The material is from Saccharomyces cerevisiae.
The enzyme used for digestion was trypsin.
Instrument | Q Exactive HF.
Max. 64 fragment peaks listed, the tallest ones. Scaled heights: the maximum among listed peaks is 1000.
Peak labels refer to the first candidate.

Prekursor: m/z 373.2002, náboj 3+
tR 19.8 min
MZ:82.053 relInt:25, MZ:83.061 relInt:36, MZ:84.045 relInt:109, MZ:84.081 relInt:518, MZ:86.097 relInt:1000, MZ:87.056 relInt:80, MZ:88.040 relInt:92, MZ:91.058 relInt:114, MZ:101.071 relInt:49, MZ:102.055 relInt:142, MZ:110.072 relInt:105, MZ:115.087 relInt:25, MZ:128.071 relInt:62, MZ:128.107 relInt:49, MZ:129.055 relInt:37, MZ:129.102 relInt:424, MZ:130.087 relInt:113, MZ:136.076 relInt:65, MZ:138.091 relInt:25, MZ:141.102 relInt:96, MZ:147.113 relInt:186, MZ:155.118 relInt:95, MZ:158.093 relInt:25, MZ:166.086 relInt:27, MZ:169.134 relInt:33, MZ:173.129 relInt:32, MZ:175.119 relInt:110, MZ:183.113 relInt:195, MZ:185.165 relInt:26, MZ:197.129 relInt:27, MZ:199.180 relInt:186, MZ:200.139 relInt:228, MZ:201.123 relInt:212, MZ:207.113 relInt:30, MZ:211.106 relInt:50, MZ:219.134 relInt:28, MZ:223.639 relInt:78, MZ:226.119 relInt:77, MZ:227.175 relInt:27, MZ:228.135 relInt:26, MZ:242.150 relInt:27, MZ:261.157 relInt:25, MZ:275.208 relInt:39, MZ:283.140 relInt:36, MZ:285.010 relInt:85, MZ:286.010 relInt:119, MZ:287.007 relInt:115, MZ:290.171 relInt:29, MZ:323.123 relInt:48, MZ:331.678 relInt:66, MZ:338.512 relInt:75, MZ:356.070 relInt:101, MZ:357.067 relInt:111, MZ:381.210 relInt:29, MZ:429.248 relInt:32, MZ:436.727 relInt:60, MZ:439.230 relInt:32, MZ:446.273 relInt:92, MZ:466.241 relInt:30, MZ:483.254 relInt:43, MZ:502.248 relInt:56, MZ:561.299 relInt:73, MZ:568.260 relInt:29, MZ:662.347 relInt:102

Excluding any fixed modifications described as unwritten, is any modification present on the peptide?
The answer is no.

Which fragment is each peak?
147.113 = y1; 275.208 = y2; 446.273 = y4; 223.639 = y4++; 561.299 = y5; 662.347 = y6; 331.678 = y6++; 381.210 = y7++; 228.135 = b2; 129.102 = y1-H2O; 130.087 = y1-NH3; 429.248 = y4-NH3; 436.727 = y8-H2O++; 211.106 = b2-NH3; 87.056 = a1; 200.139 = a2; 84.045 = imm E-H2O; 84.081 = imm K-NH3; 86.097 = imm L/I; 88.040 = imm D; 102.055 = imm E

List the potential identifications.
NIEVTDGNKK
How sure: 99%
Alternative assignments: none close

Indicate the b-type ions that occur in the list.
b2.